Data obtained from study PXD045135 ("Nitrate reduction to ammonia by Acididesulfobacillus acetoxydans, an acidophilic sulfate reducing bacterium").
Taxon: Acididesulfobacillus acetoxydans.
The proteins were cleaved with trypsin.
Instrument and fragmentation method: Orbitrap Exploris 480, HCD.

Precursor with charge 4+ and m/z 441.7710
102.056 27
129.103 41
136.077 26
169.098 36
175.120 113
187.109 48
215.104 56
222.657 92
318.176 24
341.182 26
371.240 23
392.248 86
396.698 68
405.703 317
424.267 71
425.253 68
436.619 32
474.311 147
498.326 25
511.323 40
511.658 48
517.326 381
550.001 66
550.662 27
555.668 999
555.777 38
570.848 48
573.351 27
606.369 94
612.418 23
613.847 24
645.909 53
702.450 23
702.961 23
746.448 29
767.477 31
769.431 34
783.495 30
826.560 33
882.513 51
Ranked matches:
* VDELGRVVLPIELRR (prob. 0.99)
Mods: none; Theoretical neutral mass: 1763.0418 Da; Mass error: +7.4 ppm; Matched intensity: 63%; From protein: Antidote-toxin recognition MazE (DEACI_0504, A0A8S0X385); Species: Acididesulfobacillus acetoxydans
Identified fragments:
102.056 27 E immonium
129.103 41 none
136.077 26 none
169.098 36 none
175.120 113 y1
187.109 48 a2
215.104 56 b2
222.657 92 y3++
318.176 24 none
341.182 26 none
371.240 23 none
392.248 86 y6++
396.698 68 none
405.703 317 none
424.267 71 none
425.253 68 none
436.619 32 y11+++
474.311 147 y12+++
498.326 25 y8++
511.323 40 none
511.658 48 none
517.326 381 y13+++
550.001 66 none
550.662 27 none
555.668 999 y14+++
555.777 38 none
570.848 48 none
573.351 27 y4
606.369 94 none
612.418 23 none
613.847 24 none
645.909 53 y11-NH3++
702.450 23 y12-NH3++
702.961 23 none
746.448 29 none
767.477 31 none
769.431 34 b7
783.495 30 y6
826.560 33 none
882.513 51 none